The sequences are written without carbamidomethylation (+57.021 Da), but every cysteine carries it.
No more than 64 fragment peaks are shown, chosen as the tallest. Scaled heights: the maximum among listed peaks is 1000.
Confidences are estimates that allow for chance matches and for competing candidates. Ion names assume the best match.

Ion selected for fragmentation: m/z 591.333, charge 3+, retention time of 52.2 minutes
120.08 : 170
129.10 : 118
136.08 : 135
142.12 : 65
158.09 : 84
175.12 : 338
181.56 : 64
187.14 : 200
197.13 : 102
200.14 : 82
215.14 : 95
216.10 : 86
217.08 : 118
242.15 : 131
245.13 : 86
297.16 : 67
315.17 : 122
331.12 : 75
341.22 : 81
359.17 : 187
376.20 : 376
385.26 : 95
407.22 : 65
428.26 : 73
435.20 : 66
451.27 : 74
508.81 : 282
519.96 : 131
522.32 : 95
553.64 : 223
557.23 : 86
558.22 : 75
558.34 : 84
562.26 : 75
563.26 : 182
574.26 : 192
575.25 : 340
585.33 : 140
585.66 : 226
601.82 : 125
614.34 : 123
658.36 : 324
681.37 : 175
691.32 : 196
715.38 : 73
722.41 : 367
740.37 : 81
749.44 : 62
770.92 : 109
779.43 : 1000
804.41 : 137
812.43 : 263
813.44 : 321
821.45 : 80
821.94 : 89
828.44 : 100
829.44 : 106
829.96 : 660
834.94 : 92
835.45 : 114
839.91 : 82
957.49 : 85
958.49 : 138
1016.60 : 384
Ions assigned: y1 at 175.12, y3 at 435.20, y4 at 563.26, y5 at 691.32, y6 at 804.41, y9²⁺ at 601.82, y10²⁺ at 658.36, y11²⁺ at 722.41, y12²⁺ at 779.43, y12³⁺ at 519.96, y13²⁺ at 829.96, y13³⁺ at 553.64, b2 at 215.14, b7²⁺ at 428.26, y1-NH3 at 158.09, y12-NH3²⁺ at 770.92, y13-NH3²⁺ at 821.45, b2-H2O at 197.13, a2 at 187.14, prec-H2O³⁺ at 585.33, prec-NH3³⁺ at 585.66, int TN at 216.10, int LQ at 242.15, y13-NH3²⁺ iso1 at 821.94
Candidates:
1. LTNKIRELLQQMER	99%
PTMs: none; Monoisotopic mass: 1770.9774 Da; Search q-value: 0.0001; Precursor neutral mass: 1770.977 Da; Order not fixed by the main ion series: R6-E7, M12-E13
Probably mixed in: DIRPGAAFEPTYIYR (3+, m/z 590.31): y3 at 451.27, y4 at 614.34, b7 at 681.37, y5 at 715.38, y6 at 812.43, b8 at 828.44, b9 at 957.49

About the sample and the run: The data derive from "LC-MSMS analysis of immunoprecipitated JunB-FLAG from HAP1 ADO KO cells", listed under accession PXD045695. Sample species: Homo sapiens. The peptides come from proteins digested with trypsin. Instrument and fragmentation method: Orbitrap Eclipse, HCD.